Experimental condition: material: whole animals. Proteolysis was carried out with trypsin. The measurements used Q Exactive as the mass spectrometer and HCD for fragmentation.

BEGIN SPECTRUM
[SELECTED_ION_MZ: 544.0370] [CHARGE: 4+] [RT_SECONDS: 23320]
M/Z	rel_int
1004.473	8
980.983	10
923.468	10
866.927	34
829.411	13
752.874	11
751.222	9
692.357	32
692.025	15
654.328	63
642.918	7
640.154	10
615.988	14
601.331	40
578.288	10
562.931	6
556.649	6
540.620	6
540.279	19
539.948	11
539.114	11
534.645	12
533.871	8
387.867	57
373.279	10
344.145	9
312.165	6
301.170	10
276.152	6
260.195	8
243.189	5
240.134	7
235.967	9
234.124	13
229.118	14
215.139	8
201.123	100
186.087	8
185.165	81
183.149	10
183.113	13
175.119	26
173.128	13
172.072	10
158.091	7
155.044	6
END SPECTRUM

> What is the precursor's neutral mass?
A neutral mass of 2172.119 Da follows from (m/z − 1.00728) × 4.

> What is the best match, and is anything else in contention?
* VLDLDLFREDKGGNPESIR 99%

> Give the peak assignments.
175.119,y1
601.331,y5
301.170,y5(2+)
829.411,y8
752.874,y13(2+)
539.948,y14(3+)
866.927,y15(2+)
578.288,y15(3+)
923.468,y16(2+)
615.988,y16(3+)
980.983,y17(2+)
654.328,y17(3+)
692.025,y18(3+)
158.091,y1-NH3
692.357,b12-H2O(2+)
185.165,a2
172.072,GN internal
173.128,SI-CO internal
183.113,SI-H2O internal
201.123,SI internal
229.118,LD internal
344.145,DLD internal
540.279,y14(3+) M+1

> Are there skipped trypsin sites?
2, on the C-terminal side of R8 and K11.

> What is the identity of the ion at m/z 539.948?
Peak m/z 539.948 -> y14(3+): the last 14 residues (LFREDKGGNPESIR), charge 3+.